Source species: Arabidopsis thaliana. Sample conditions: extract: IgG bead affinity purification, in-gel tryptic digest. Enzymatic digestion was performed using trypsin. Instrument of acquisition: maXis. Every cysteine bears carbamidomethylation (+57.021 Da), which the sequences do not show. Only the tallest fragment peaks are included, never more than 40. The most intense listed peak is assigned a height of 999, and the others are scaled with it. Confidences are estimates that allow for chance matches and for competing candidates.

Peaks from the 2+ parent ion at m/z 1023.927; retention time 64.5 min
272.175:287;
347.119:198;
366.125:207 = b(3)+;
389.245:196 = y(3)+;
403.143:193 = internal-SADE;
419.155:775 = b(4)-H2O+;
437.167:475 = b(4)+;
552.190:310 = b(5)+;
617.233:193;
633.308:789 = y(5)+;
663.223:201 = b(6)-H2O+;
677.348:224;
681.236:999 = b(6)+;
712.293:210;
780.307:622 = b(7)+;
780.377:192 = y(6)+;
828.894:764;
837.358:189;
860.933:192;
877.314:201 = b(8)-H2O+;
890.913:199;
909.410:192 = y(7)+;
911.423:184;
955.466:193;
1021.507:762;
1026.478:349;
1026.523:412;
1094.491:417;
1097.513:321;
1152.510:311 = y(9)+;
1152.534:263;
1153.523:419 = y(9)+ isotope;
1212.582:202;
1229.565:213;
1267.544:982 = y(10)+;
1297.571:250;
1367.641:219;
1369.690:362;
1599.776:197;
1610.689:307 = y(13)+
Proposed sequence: DYSADEVDGWEFDELEK
Reliability: 0.99
Formula: C90H123N19O36 | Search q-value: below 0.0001 | Order not fixed by the main ion series: D1-S3, G9-W10, D13-E14, L15-K17